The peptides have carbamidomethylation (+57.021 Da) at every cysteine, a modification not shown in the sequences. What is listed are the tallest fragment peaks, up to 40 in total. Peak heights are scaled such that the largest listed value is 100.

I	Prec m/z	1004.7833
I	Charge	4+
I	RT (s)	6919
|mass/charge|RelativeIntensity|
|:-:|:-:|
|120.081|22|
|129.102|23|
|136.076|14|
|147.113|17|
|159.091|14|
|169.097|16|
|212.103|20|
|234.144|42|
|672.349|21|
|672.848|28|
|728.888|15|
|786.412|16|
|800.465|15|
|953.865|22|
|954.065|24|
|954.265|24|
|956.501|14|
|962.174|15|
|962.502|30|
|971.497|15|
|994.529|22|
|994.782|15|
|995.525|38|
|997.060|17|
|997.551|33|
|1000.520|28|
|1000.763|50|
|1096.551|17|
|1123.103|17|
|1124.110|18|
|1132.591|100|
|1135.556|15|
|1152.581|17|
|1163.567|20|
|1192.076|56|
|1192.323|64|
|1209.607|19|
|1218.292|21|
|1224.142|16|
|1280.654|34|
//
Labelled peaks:
147.113,y1
234.144,y2
800.465,y14²⁺
994.529,y17²⁺
1123.103,y20²⁺
1280.654,y23²⁺
962.174,y26³⁺
995.525,b8
1132.591,b9
672.349,b11²⁺
728.888,b12²⁺
1096.551,b28³⁺
1152.581,b30³⁺
129.102,y1-H2O
1000.520,precursor-NH3⁴⁺
169.097,int PA
212.103,int PN
120.081,immonium F
136.076,immonium Y
159.091,immonium W
672.848,b11²⁺ M+1
962.502,y26³⁺ M+1
1000.763,precursor-NH3⁴⁺ M+1
Candidate peptides:
* [Carbamyl]-VAFTTRIYHPNINSNGSICLDILRSQWSPALTISK, 35%

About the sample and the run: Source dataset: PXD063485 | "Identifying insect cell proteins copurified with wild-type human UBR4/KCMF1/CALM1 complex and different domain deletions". Organism: Trichoplusia ni. The sample: strain: High Five cells; material: purified recombinant human UBR4/KCMF1/CALM1 complex with copurified insect proteins; extract: HisTrap affinity and size-exclusion purification. Digestion enzyme: trypsin. The instrument was Orbitrap Exploris 480, and the fragmentation method was HCD.